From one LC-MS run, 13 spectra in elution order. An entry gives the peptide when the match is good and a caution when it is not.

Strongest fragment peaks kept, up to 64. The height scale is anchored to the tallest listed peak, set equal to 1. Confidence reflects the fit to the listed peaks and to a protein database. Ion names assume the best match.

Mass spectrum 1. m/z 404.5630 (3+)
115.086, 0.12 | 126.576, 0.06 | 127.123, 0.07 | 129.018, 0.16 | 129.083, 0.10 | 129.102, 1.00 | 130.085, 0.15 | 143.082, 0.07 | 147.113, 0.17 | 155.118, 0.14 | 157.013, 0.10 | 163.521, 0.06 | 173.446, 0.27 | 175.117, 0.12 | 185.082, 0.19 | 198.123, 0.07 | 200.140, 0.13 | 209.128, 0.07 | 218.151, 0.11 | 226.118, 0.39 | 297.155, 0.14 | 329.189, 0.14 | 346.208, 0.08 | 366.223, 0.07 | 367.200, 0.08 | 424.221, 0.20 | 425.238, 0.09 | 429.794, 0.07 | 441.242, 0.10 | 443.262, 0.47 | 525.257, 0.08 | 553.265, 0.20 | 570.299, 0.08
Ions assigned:
  127.123 a1
  129.102 y1-H2O
  130.085 y1-NH3
  147.113 y1
  155.118 b1
  200.140 y2-H2O
  209.128 b2-NH3
  218.151 y2
  297.155 int PQA
  346.208 y3
  367.200 b4-NH3
  424.221 b5-NH3
  441.242 b5
  443.262 y4
  553.265 b6-NH3
Possible peptides: {"(+26)-KAASGEAKPQAK": 0.90}
Calculated monoisotopic mass: 1210.6670 Da | Precursor error: +0.2 ppm | Observed mass: 1210.667 Da

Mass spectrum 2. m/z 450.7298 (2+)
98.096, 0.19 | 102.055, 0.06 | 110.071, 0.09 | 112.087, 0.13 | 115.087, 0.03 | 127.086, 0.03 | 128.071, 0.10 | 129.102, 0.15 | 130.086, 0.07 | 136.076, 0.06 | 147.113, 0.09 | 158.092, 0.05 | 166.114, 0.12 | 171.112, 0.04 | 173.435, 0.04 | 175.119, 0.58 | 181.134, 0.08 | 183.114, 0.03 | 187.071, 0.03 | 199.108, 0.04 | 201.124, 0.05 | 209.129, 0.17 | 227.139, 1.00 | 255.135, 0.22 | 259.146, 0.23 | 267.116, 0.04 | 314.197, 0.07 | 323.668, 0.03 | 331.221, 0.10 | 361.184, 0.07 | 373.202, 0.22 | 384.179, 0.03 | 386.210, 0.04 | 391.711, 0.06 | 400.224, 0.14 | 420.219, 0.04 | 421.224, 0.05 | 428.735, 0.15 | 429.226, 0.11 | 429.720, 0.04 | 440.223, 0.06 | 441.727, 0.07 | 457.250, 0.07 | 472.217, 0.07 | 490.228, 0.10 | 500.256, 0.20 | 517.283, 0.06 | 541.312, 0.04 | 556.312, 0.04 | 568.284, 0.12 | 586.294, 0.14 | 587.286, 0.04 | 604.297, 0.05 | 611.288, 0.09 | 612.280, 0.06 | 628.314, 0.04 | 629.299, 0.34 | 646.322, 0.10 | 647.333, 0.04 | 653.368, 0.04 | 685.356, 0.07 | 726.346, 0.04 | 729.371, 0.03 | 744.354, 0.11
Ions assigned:
  102.055 imm E
  112.087 imm R-NH3
  128.071 a1
  158.092 y1-NH3
  175.119 y1
  187.071 int EG
  227.139 a2
  255.135 b2
  259.146 y4++
  314.197 y2-NH3
  323.668 y5++
  331.221 y2
  373.202 y6++
  384.179 b3
  441.727 precursor-H2O++
  472.217 int EGER
  500.256 y4-NH3
  517.283 y4
  628.314 y5-H2O
  629.299 y5-NH3
  646.322 y5
  726.346 b6
Possible peptides: {"(+26)-EVEGERR": 0.90}
Calculated monoisotopic mass: 899.4461 Da | Precursor error: -1.2 ppm | Observed mass: 899.445 Da

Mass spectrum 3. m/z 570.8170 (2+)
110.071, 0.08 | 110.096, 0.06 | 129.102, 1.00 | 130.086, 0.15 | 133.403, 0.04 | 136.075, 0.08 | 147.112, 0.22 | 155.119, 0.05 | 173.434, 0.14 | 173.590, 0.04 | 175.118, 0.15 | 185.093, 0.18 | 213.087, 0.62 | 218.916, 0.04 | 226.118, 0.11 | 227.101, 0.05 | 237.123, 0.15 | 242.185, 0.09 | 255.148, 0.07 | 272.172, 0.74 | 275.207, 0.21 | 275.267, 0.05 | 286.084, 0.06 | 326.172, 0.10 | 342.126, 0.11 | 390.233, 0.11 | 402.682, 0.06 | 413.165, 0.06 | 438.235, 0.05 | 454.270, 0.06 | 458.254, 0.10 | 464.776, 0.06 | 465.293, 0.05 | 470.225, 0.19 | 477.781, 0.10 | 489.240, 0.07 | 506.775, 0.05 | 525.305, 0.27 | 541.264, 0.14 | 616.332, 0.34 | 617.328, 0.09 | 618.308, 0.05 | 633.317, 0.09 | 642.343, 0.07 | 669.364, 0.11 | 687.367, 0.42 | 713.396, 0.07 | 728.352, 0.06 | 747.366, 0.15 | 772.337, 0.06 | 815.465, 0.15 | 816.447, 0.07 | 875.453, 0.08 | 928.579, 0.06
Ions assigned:
  129.102 y1-H2O
  130.086 y1-NH3
  147.112 y1
  185.093 a2
  213.087 b2
  275.207 y2
  326.172 b3
  390.233 y3
  413.165 int APED
  454.270 b4
  464.776 y8++
  470.225 int PEDK
  525.305 b5
  616.332 y5
  669.364 y6-H2O
  687.367 y6
  815.465 y7
Possible peptides: {"(+26)-ADIKAPEDKK": 0.85}
Calculated monoisotopic mass: 1139.6186 Da | Precursor error: +0.7 ppm | Observed mass: 1139.619 Da

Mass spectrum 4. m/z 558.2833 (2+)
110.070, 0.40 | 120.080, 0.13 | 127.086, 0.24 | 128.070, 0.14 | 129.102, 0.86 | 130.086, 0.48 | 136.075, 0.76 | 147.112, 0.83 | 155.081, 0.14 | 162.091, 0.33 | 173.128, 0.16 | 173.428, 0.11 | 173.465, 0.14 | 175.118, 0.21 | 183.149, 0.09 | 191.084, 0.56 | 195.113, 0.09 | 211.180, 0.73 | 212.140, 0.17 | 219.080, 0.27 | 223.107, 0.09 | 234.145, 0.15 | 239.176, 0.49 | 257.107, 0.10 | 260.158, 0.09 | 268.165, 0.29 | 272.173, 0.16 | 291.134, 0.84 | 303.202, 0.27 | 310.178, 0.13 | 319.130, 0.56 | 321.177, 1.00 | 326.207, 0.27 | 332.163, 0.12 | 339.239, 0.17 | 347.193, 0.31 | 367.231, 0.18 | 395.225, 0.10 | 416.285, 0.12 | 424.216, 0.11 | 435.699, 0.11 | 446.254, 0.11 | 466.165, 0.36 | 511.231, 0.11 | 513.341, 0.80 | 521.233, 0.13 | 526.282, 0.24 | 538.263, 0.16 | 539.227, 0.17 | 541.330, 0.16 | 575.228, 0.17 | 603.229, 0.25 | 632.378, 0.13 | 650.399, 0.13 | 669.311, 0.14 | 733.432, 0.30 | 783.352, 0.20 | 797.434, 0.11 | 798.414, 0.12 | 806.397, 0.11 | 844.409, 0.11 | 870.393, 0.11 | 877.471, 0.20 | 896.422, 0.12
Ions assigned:
  110.070 imm H
  129.102 y1-H2O
  130.086 y1-NH3
  136.075 imm Y
  147.112 y1
  162.091 a1
  268.165 int PLG
  291.134 a2
  303.202 y3
  319.130 b2
  416.285 y4
  435.699 b7++
  466.165 b3
  513.341 y5
  526.282 precursor-CH4SO++
  539.227 b4-CH4SO
  575.228 a4
  603.229 b4
  650.399 y6
  733.432 y7-CH4SO
  797.434 y7
  870.393 b7
Possible peptides: {"(+26)-YEM(ox)HPLGVK": 0.90}
Calculated monoisotopic mass: 1114.5481 Da | Precursor error: +3.5 ppm | Observed mass: 1114.552 Da

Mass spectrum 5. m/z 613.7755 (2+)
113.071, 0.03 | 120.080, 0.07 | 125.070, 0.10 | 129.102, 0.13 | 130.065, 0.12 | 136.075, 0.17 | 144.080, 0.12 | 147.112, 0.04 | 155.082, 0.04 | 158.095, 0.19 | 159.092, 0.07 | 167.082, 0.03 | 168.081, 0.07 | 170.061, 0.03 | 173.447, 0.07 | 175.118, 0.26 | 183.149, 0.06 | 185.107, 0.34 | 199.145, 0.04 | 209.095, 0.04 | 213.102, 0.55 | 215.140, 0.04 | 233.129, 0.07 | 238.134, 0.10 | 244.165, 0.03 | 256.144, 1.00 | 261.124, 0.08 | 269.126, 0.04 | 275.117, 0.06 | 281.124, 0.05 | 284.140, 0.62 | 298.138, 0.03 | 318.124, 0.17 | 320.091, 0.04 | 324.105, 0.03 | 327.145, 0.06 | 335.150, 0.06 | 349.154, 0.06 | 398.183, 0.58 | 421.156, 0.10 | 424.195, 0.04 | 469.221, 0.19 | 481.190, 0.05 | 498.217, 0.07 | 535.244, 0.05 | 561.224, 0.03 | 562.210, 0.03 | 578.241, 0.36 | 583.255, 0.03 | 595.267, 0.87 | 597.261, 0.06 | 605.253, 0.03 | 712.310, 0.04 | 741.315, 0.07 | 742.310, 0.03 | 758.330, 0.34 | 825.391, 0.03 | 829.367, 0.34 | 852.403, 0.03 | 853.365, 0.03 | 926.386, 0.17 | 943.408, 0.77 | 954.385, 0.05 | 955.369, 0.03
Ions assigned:
  136.075 imm Y
  158.095 y1-NH3
  159.092 imm W
  175.118 y1
  233.129 int YP-CO
  256.144 a2
  261.124 int YP
  284.140 b2
  298.138 y4++
  318.124 y2-NH3
  335.150 y2
  349.154 int NAY
  398.183 b3
  421.156 int PYC(cam)
  469.221 b4
  481.190 y3-NH3
  498.217 y3
  578.241 y4-NH3
  595.267 y4
  712.310 b6-NH3
  758.330 y5
  829.367 y6
  926.386 y7-NH3
  943.408 y7
Possible peptides: {"(+26)-AWNAYPYC(cam)R": 0.90}
Calculated monoisotopic mass: 1225.5339 Da | Precursor error: +2.1 ppm | Observed mass: 1225.536 Da

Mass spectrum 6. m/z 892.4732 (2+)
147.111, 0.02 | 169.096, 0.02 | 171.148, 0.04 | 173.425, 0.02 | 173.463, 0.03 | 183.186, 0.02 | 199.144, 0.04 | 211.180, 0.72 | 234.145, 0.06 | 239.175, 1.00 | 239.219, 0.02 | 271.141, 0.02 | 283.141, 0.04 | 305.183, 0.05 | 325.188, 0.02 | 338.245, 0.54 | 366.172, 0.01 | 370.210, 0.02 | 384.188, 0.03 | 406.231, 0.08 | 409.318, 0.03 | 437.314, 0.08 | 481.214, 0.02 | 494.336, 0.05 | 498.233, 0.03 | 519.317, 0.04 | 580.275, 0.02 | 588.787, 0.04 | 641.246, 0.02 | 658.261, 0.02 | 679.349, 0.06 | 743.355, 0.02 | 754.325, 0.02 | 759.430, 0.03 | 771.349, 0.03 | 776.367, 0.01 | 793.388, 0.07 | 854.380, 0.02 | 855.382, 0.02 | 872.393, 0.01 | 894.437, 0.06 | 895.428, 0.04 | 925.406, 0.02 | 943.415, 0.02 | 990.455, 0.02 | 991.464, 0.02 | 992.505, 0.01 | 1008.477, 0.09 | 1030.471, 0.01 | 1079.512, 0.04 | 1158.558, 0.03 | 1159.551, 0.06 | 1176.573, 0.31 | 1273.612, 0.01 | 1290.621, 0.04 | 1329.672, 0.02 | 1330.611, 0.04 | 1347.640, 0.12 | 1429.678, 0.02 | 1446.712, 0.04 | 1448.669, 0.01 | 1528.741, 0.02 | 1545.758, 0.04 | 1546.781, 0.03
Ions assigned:
  147.111 y1
  169.096 int PA
  171.148 int VV-CO
  199.144 int VV
  211.180 a2
  234.145 y2
  239.175 b2
  271.141 int VGN
  283.141 int NPA
  305.183 y3
  338.245 b3
  370.210 int VVGN
  384.188 int PANT
  406.231 y4
  409.318 a4
  437.314 b4
  494.336 b5
  498.233 int PANTN
  519.317 y5
  580.275 y11-NH3++
  588.787 y11++
  658.261 int PANTNC(cam)
  679.349 y6
  759.430 b8-NH3
  776.367 y7-NH3
  793.388 y7
  894.437 y8
  990.455 y9-H2O
  991.464 y9-NH3
  1008.477 y9
  1079.512 y10
  1158.558 y11-H2O
  1159.551 y11-NH3
  1176.573 y11
  1290.621 y12
  1330.611 y13-NH3
  1347.640 y13
  1429.678 y14-NH3
  1446.712 y14
  1528.741 y15-NH3
  1545.758 y15
Possible peptides: {"(+26)-VIVVGNPANTNC(cam)LTASK": 0.90}
Calculated monoisotopic mass: 1782.9298 Da | Precursor error: +1.1 ppm | Observed mass: 1782.932 Da

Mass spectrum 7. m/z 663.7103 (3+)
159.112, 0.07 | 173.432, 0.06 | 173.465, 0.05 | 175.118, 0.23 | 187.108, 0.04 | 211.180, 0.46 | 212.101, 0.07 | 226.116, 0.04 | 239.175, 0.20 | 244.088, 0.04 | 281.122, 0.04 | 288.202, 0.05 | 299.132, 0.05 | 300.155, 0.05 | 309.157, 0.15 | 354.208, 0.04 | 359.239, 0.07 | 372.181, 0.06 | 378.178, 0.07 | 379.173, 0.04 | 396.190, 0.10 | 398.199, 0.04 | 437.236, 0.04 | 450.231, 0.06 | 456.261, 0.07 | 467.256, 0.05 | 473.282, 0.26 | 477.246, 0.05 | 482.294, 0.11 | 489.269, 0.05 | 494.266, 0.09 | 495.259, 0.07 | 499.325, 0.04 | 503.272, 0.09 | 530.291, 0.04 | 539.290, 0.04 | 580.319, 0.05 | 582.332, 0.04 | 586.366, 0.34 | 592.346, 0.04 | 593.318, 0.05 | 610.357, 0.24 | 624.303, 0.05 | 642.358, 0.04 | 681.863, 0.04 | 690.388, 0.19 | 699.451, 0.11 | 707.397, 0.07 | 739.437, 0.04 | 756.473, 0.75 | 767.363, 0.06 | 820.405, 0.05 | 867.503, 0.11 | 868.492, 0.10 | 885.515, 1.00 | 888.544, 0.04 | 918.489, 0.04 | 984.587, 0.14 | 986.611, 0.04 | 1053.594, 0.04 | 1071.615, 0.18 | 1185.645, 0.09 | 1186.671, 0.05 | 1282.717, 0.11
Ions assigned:
  159.112 int SV-CO
  175.118 y1
  187.108 int SV
  211.180 a2
  212.101 int PN
  239.175 b2
  288.202 y2
  300.155 int EGL
  309.157 int PPN
  354.208 b6++
  359.239 y3
  396.190 int PPNS
  456.261 y4-NH3
  473.282 y4
  482.294 b4
  494.266 b9-H2O++
  495.259 int PPNSV
  503.272 b9++
  586.366 y5
  592.346 b5-H2O
  610.357 b5
  624.303 int PPNSVE
  681.863 y13-NH3++
  690.388 y13++
  699.451 y6
  739.437 y7-NH3
  756.473 y7
  867.503 y8-H2O
  868.492 y8-NH3
  885.515 y8
  984.587 y9
  1053.594 y10-H2O
  1071.615 y10
  1185.645 y11
  1282.717 y12
Possible peptides: {"(+26)-VLKDQPPNSVEGLLNALR": 0.85}
Calculated monoisotopic mass: 1988.1055 Da | Precursor error: +1.8 ppm | Observed mass: 1988.109 Da

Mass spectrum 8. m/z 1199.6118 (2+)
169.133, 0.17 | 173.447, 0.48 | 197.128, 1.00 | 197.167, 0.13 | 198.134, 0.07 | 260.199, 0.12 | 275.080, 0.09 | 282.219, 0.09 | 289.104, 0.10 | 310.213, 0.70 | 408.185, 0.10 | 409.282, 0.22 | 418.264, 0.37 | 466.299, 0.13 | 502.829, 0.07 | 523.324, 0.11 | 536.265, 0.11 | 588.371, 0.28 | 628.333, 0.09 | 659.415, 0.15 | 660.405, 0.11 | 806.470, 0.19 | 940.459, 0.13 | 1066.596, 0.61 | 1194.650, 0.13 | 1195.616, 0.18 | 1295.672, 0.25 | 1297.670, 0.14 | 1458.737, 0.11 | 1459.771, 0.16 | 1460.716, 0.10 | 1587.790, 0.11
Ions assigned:
  169.133 a2
  197.128 b2
  260.199 y2
  275.080 int GGC(cam)
  282.219 a3
  310.213 b3
  409.282 b4
  418.264 y4
  466.299 b5
  523.324 b6
  588.371 y6
  659.415 y7
  806.470 y8
  940.459 b9
  1066.596 y10
  1194.650 y12
  1458.737 y14
  1587.790 y15
Possible peptides: {"(+26)-IGIVGGC(cam)QEYTGAPYFAGISALK": 0.90}
Calculated monoisotopic mass: 2397.2039 Da | Precursor error: +2.2 ppm | Observed mass: 2397.209 Da

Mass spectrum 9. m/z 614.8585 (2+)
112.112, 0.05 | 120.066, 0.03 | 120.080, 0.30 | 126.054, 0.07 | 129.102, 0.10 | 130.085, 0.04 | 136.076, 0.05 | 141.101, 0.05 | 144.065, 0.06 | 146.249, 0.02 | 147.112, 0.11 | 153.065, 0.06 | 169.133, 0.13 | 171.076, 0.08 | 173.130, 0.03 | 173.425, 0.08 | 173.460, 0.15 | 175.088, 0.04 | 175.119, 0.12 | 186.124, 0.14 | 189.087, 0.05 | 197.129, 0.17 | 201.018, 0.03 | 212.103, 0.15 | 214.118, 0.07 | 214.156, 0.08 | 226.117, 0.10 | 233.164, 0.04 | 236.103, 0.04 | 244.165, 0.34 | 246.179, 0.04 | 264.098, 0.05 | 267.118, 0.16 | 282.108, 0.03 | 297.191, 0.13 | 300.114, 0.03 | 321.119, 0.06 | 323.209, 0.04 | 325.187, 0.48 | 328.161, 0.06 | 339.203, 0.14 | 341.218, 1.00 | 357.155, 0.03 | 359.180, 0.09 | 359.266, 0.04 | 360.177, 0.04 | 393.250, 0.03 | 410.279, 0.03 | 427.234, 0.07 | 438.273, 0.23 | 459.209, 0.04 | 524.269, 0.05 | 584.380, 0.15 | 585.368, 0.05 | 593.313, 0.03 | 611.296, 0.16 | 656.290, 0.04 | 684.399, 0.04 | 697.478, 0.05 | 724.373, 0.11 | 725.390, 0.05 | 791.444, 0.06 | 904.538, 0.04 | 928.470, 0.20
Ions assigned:
  112.112 a1
  120.080 imm F
  129.102 y1-H2O
  130.085 y1-NH3
  147.112 y1
  169.133 a2
  197.129 b2
  244.165 y2
  297.191 a3
  323.209 y3-H2O
  325.187 b3
  341.218 y3
  410.279 a4
  438.273 b4
  791.444 y7
  904.538 y8
Possible peptides: {"(+26)-IGQLFFGVPPK": 0.90}
Calculated monoisotopic mass: 1227.7016 Da | Precursor error: +0.7 ppm | Observed mass: 1227.702 Da

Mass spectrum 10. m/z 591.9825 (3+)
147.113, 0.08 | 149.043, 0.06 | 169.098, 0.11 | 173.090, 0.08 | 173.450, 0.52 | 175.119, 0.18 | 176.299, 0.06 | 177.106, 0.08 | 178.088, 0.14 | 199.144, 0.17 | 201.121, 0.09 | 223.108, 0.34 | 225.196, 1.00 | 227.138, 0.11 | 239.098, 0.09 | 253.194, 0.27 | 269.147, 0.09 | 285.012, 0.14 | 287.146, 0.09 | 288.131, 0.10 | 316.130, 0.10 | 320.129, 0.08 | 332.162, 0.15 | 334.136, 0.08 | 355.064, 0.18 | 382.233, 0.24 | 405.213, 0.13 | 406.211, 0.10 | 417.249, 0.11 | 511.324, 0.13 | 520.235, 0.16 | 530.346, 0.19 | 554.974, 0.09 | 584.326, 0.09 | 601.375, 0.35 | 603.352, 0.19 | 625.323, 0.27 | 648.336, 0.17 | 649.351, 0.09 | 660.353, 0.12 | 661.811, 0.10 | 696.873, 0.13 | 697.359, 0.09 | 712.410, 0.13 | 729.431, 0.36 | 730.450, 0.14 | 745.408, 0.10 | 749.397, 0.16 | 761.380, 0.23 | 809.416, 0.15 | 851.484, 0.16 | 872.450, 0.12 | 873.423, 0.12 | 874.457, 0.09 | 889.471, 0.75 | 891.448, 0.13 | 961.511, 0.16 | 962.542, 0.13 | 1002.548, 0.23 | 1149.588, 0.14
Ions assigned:
  147.113 y1
  225.196 a2
  253.194 b2
  382.233 b3
  417.249 y3
  530.346 y4
  601.375 y5
  625.323 b6
  712.410 y6-NH3
  729.431 y6
  761.380 y13++
  809.416 y14-NH3++
  872.450 y7-NH3
  889.471 y7
  1002.548 y8
Possible peptides: {"(+26)-LLEAGDFIC(cam)QALNRK": 0.90}
Calculated monoisotopic mass: 1772.9243 Da | Precursor error: +0.7 ppm | Observed mass: 1772.926 Da

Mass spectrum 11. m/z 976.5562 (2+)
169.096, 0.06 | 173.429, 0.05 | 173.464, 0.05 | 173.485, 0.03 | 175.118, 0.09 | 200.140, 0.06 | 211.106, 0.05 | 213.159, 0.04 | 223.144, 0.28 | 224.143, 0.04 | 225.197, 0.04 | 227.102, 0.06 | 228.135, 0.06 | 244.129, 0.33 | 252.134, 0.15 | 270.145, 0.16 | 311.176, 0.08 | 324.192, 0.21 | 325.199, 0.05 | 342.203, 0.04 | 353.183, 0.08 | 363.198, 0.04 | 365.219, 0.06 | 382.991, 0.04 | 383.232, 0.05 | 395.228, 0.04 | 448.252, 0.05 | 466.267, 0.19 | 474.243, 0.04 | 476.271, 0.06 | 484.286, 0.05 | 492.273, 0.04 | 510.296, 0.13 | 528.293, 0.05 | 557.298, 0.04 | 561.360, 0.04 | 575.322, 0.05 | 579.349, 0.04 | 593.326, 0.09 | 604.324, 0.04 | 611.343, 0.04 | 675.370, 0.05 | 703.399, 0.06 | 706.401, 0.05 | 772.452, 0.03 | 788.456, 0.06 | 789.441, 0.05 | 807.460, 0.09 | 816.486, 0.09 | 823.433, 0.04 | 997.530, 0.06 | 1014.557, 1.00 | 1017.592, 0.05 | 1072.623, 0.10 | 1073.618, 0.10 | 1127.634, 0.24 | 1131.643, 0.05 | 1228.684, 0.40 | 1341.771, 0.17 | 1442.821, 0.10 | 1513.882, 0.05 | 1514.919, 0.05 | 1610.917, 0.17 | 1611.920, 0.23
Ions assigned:
  169.096 int PA
  175.118 y1
  213.159 a2
  223.144 b2-H2O
  227.102 int PE
  252.134 int TPA-H2O
  270.145 int TPA
  324.192 b3-H2O
  342.203 b3
  383.232 int PATL
  492.273 b5-H2O
  510.296 b5
  593.326 b6-H2O
  611.343 b6
  675.370 y7
  706.401 b7-H2O
  788.456 y8
  807.460 b8-H2O
  997.530 y10-NH3
  1014.557 y10
  1017.592 b10-H2O
  1127.634 y11
  1228.684 y12
  1341.771 y13
  1442.821 y14
  1513.882 y15
  1610.917 y16
  1611.920 y16 M+1
Possible peptides: {"(+26)-LTTPATLTLPEIAASGLTR": 0.85}
Calculated monoisotopic mass: 1951.0990 Da | Precursor error: -0.6 ppm | Observed mass: 1951.098 Da

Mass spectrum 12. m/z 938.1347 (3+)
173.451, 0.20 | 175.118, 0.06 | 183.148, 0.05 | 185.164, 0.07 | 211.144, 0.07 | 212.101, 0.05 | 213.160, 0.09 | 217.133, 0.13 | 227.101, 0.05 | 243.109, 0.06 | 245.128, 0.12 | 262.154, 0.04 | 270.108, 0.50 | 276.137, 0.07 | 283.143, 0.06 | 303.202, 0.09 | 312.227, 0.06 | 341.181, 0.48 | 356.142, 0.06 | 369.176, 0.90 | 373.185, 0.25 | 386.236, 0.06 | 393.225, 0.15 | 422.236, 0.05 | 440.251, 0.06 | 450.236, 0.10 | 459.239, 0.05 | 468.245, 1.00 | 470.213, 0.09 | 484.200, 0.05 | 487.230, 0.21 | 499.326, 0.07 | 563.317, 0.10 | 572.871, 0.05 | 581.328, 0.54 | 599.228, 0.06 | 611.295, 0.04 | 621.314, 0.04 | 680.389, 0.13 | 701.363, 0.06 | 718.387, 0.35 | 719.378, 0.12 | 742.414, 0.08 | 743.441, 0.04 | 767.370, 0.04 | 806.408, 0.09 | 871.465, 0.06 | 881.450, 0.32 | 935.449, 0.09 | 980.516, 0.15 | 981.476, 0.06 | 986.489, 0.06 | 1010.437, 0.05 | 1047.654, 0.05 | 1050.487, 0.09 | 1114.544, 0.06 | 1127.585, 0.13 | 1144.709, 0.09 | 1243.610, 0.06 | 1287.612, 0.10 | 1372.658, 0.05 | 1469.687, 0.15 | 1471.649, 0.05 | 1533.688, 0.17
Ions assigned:
  183.148 int IP-CO
  185.164 int VL-CO
  211.144 int IP
  212.101 int NP
  213.160 int VL
  217.133 int PF-CO
  227.101 int PE
  243.109 int QN
  245.128 int PF
  270.108 b3
  303.202 y3
  312.227 int VVL
  341.181 a4
  356.142 int PEE
  369.176 b4
  373.185 int PFQ
  386.236 y4-CH4SO
  440.251 a5
  450.236 y4
  468.245 b5
  484.200 int PEEQ
  487.230 int PFQN
  499.326 y5-CH4SO
  563.317 y5
  581.328 b6
  599.228 int PEEQD
  680.389 b7
  806.408 y7
  871.465 y8-CH4SO
  935.449 y8
  986.489 y9-CH4SO
  1050.487 y9
  1114.544 y10-CH4SO
  1469.687 y13-CH4SO
  1533.688 y13
Possible peptides: {"(+26)-AGDVVLVIPFQNPEEQDEGWLM(ox)GVK": 0.90}
Calculated monoisotopic mass: 2811.3789 Da | Precursor error: +1.2 ppm | Observed mass: 2811.382 Da

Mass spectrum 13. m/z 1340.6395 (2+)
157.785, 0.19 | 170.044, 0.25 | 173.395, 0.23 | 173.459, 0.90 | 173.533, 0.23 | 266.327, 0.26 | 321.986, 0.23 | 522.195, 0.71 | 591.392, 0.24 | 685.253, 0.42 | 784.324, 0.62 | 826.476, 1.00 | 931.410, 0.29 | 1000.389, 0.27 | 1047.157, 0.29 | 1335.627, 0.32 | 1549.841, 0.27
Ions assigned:
  522.195 b5
  685.253 b6
  784.324 b7
  826.476 y8
  931.410 b8
  1335.627 y12
Possible peptides: {"(+26)-HGGEDYVFSLLTGYC(cam)EPPTGVSLR": 0.40}
Observed mass: 2679.264 Da

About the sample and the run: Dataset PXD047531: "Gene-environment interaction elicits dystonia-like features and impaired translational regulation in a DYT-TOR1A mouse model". Taxon: Mus musculus. The study tests whether a peripheral nerve crush injury triggers dystonia-like movement in mice carrying the DYT-TOR1A knock-in mutation, compared with wild-type mice. Cortex, striatum and cerebellum from injured and naive animals were profiled by proteomics as part of a multi-omic analysis. Conditions of this sample: material: cerebral cortex; treatment: naive (no nerve injury); fraction: 5. Proteins were proteolysed with trypsin. The measurements used Orbitrap Fusion as the mass spectrometer and HCD for fragmentation.